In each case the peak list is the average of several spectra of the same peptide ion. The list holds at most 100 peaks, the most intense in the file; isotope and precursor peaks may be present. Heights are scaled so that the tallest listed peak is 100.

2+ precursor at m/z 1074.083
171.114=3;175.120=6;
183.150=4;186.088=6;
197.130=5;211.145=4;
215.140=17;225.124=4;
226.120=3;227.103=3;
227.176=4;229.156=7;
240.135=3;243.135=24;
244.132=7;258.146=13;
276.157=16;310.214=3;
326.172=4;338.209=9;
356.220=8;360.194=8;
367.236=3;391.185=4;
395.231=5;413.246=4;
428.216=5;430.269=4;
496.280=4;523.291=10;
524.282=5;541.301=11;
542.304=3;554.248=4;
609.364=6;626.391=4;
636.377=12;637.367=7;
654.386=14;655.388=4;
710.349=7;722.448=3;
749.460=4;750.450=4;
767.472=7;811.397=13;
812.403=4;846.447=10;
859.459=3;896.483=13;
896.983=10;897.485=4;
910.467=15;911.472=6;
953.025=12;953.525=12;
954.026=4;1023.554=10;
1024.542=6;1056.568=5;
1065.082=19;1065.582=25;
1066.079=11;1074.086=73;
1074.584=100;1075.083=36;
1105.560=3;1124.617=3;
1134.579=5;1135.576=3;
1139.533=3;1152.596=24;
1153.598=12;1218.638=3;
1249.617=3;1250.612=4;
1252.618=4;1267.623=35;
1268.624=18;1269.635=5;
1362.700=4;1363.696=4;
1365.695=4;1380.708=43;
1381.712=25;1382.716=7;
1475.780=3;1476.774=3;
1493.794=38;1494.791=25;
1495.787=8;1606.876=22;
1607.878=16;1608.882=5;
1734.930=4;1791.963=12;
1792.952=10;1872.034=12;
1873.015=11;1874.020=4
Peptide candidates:
  ELLGQLLLDEIVTRYDEK (confident)
PTMs: none; Molecular formula: C96H159N23O32; Backbone bonds with an ion: 15 of 17; Protein match: Coenzyme A biosynthesis bifunctional protein CoaBC (coaBC, P0ABQ0); Position in protein: 386-403
Identified fragments: 171.114 (internal LG); 186.088 (internal GQ); 215.140 (a2); 225.124 (b2-H2O); 227.176 (internal LL); 243.135 (b2); 258.146 (y2-H2O); 276.157 (y2); 338.209 (b3-H2O); 356.220 (b3); 391.185 (y3); 395.231 (b4-H2O); 413.246 (b4); 523.291 (b5-H2O); 541.301 (b5); 542.304 (b5 13C); 554.248 (y4); 626.391 (a6); 636.377 (b6-H2O); 654.386 (b6); 655.388 (b6 13C); 710.349 (y5); 749.460 (b7-H2O); 750.450 (b7-NH3); 767.472 (b7); 811.397 (y6); 812.403 (y6 13C); 859.459 (y14-NH3++); 896.483 (y15++); 896.983 (y15++ 13C); 897.485 (y15++ 13C2); 910.467 (y7); 911.472 (y7 13C); 953.025 (y16++); 953.525 (y16++ 13C); 954.026 (y16++ 13C2); 1023.554 (y8); 1024.542 (y8 13C); 1065.082 (prec-H2O++); 1065.582 (prec-H2O++ 13C); 1066.079 (prec-H2O++ 13C2); 1074.086 (prec++); 1074.584 (prec++ 13C); 1075.083 (prec++ 13C2); 1124.617 (b10); 1134.579 (y9-H2O); 1135.576 (y9-H2O 13C); 1152.596 (y9); 1153.598 (y9 13C); 1249.617 (y10-H2O); 1250.612 (y10-H2O 13C); 1267.623 (y10); 1268.624 (y10 13C); 1269.635 (y10 13C2); 1362.700 (y11-H2O); 1363.696 (y11-H2O 13C); 1380.708 (y11); 1381.712 (y11 13C); 1382.716 (y11 13C2); 1475.780 (y12-H2O); 1476.774 (y12-H2O 13C); 1493.794 (y12); 1494.791 (y12 13C); 1495.787 (y12 13C2); 1606.876 (y13); 1607.878 (y13 13C); 1608.882 (y13 13C2); 1734.930 (y14); 1791.963 (y15); 1792.952 (y15 13C); 1872.034 (b16); 1873.015 (b16 13C); 1874.020 (b16 13C2)

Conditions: The sample was taken from Escherichia coli. Fragmented using HCD.